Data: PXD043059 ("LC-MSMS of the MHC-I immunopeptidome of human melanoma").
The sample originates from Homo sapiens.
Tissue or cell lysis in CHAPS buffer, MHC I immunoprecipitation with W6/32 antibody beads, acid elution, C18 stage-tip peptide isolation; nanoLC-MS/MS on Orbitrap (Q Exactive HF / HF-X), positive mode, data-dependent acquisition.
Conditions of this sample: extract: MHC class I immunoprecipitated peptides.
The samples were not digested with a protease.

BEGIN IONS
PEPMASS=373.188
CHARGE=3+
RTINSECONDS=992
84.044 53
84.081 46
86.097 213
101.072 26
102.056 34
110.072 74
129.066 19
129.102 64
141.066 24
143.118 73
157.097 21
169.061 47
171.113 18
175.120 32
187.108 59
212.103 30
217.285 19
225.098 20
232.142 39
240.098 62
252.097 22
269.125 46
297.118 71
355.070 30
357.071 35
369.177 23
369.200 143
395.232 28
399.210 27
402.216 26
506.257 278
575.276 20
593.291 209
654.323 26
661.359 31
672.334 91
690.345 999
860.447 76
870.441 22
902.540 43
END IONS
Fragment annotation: 175.12 [y1 +R] | 232.14 [y2 +G] | 369.20 [y3 +H] | 506.26 [y4 +H] | 593.29 [y5 +S] | 690.35 [y6 +P] | 402.22 [y7²⁺ +L] | 860.45 [y8 +G] | 575.28 [y5-H2O] | 672.33 [y6-H2O] | 169.06 [b2-H2O] | 240.10 [b3-H2O] | 297.12 [b4-H2O] | 102.06 [a1] | 101.07 [internal GA-CO] | 129.07 [internal GA] | 143.12 [internal GL-CO] | 171.11 [internal GL] | 225.10 [internal SH] | 84.04 [imm. E-H2O] | 86.10 [imm. L/I] | 110.07 [imm. H]
Leading candidate: EGAGLPSHHGR
Certainty: very strong
Modified residues: none; Molecular formula: C46H72N18O15; Backbone bonds with an ion: 8 of 10; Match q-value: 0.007; Protein match: Transcription factor AP-2 gamma (TFAP2C, Q92754); Species: Homo sapiens